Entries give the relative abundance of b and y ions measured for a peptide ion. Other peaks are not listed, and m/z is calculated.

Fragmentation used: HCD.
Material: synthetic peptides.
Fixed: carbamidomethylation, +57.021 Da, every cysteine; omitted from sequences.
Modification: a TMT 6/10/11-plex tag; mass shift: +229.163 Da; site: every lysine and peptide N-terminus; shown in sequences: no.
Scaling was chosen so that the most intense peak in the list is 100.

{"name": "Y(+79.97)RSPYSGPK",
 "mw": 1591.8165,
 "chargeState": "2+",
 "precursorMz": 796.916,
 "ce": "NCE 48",
 "ms2": [[376.2757, 57, "y1"], [473.1999, 87, "b1"], [473.3285, 100, "y2"], [530.3500, 66, "y3"], [617.3820, 62, "y4"], [629.3010, 47, "b2"], [716.3330, 7, "b3"], [780.4453, 11, "y5"], [813.3857, 3, "b4"], [877.4981, 35, "y6"], [964.5301, 15, "y7"], [976.4491, 5, "b5"], [1217.5553, 5, "b8"]]}

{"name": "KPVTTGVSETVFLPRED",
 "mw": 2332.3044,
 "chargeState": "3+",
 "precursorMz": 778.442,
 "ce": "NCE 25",
 "ms2": [[294.2177, 15, "b1(2+)"], [392.2783, 9, "b3(2+)"], [442.8021, 15, "b4(2+)"], [493.3260, 11, "b5(2+)"], [516.2413, 51, "y4"], [521.8367, 14, "b6(2+)"], [571.3709, 50, "b7(2+)"], [587.4281, 11, "b1"], [614.8869, 24, "b8(2+)"], [629.3253, 21, "y5"], [679.4082, 55, "b9(2+)"], [729.9321, 55, "b10(2+)"], [776.3937, 60, "y6"], [779.4662, 100, "b11(2+)"], [853.0005, 48, "b12(2+)"], [873.9491, 6, "y16(2+)"], [875.4622, 18, "y7"], [909.5425, 49, "b13(2+)"], [976.5098, 23, "y8"], [1105.5524, 10, "y9"], [1192.5845, 21, "y10"], [1348.6743, 8, "y12"]]}

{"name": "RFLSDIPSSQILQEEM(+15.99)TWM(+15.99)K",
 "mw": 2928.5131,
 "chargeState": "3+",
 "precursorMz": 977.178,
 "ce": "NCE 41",
 "ms2": [[376.2757, 47, "y1"], [386.2713, 10, "b1"], [424.7450, 90, "b5(2+)"], [481.2870, 16, "b6(2+)"], [523.3112, 16, "y2"], [529.8134, 11, "b7(2+)"], [533.3397, 3, "b2"], [573.3295, 14, "b8(2+)"], [616.8455, 10, "b9(2+)"], [680.8748, 42, "b10(2+)"], [709.3904, 7, "y3"], [737.4168, 11, "b11(2+)"], [793.9588, 4, "b12(2+)"], [810.4381, 4, "y4"], [848.4828, 100, "b5"], [922.5094, 3, "b14(2+)"], [961.5668, 20, "b6"], [1232.6836, 5, "b9"], [1360.7422, 7, "b10"]]}

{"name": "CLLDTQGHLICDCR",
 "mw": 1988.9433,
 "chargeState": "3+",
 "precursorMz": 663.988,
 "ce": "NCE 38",
 "ms2": [[175.1190, 50, "y1"], [335.1496, 100, "y2"], [390.2009, 27, "b1"], [450.1765, 9, "y3"], [487.2208, 10, "y7(2+)"], [503.2849, 52, "b2"], [577.7949, 24, "b8(2+)"], [610.2072, 39, "y4"], [616.3690, 29, "b3"], [634.3370, 11, "b9(2+)"], [723.2913, 72, "y5"], [731.3959, 79, "b4"], [832.4436, 25, "b5"], [836.3753, 67, "y6"], [960.5022, 24, "b6"], [973.4342, 6, "y7"], [1017.5236, 51, "b7"], [1030.4557, 18, "y8"]]}

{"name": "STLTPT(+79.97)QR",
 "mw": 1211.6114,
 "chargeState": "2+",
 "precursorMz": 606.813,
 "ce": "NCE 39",
 "ms2": [[175.1190, 82, "y1"], [303.1775, 37, "y2"], [317.2022, 22, "b1"], [418.2499, 24, "b2"], [531.3340, 47, "b3"], [632.3817, 100, "b4"]]}

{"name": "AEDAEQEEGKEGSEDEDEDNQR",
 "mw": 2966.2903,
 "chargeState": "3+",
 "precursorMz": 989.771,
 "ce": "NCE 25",
 "ms2": [[417.2205, 67, "y3"], [545.2769, 50, "b3"], [661.2900, 50, "y5"], [837.9148, 33, "b11(2+)"], [905.3596, 33, "y7"], [918.9059, 33, "y14(2+)"], [974.4628, 17, "b14(2+)"], [983.4272, 17, "y15(2+)"], [1031.9763, 83, "b15(2+)"], [1131.5004, 17, "b8"], [1154.0111, 83, "b17(2+)"], [1212.0176, 83, "y19(2+)"], [1218.5323, 17, "b18(2+)"], [1276.0458, 100, "b19(2+)"]]}

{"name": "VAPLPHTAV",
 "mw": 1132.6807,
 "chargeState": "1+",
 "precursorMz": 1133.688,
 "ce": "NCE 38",
 "ms2": [[329.2386, 64, "b1"], [400.2757, 100, "b2"], [427.2299, 13, "y4"], [497.3285, 38, "b3"], [524.2827, 33, "y5"], [610.4125, 65, "b4"], [734.4196, 5, "y7"], [805.4567, 4, "y8"], [844.5242, 12, "b6"]]}

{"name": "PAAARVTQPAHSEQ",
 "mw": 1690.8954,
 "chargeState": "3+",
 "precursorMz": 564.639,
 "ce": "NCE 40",
 "ms2": [[147.0764, 26, "y1"], [348.7213, 6, "b5(2+)"], [398.2601, 5, "b2"], [448.7794, 5, "b7(2+)"], [469.2972, 8, "b3"], [500.2100, 3, "y4"], [512.8087, 61, "b8(2+)"], [540.3343, 4, "b4"], [561.3351, 31, "b9(2+)"], [596.8536, 100, "b10(2+)"], [665.3831, 7, "b11(2+)"], [668.2998, 3, "y6"], [1024.6101, 5, "b8"], [1192.7000, 9, "b10"]]}

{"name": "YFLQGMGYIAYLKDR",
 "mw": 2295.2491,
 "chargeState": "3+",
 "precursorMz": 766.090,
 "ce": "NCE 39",
 "ms2": [[175.1190, 100, "y1"], [290.1459, 9, "y2"], [324.2055, 2, "y3(2+)"], [380.7476, 5, "y4(2+)"], [393.2336, 68, "b1"], [462.2792, 9, "y5(2+)"], [497.7978, 10, "y6(2+)"], [540.3019, 68, "b2"], [554.3398, 11, "y7(2+)"], [635.8715, 5, "y8(2+)"], [647.4038, 11, "y3"], [653.3860, 51, "b3"], [664.3822, 10, "y9(2+)"], [729.9025, 4, "y10(2+)"], [758.4132, 15, "y11(2+)"], [760.4879, 13, "y4"], [781.4446, 33, "b4"], [822.4425, 16, "y12(2+)"], [838.4661, 54, "b5"], [878.9845, 12, "y13(2+)"], [923.5512, 20, "y5"], [952.5187, 15, "y14(2+)"], [969.5065, 15, "b6"], [994.5883, 36, "y6"], [1026.5280, 40, "b7"], [1061.5760, 15, "b14(2+)"], [1107.6724, 16, "y7"], [1189.5913, 14, "b8"], [1270.7357, 3, "y8"], [1302.6754, 4, "b9"], [1327.7572, 11, "y9"], [1373.7125, 2, "b10"], [1458.7976, 2, "y10"], [1515.8191, 6, "y11"], [1643.8777, 2, "y12"]]}

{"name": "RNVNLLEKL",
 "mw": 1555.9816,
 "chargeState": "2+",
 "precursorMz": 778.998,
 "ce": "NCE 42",
 "ms2": [[357.2164, 8, "b4(2+)"], [386.2713, 90, "b1"], [489.3598, 100, "y2"], [500.3142, 32, "b2"], [534.8218, 16, "b7(2+)"], [599.3827, 27, "b3"], [618.4024, 73, "y3"], [713.4256, 65, "b4"], [731.4865, 48, "y4"], [826.5096, 25, "b5"], [844.5705, 24, "y5"], [939.5937, 17, "b6"], [958.6135, 30, "y6"], [1057.6819, 14, "y7"], [1068.6364, 79, "b7"], [1171.7247, 24, "y8"]]}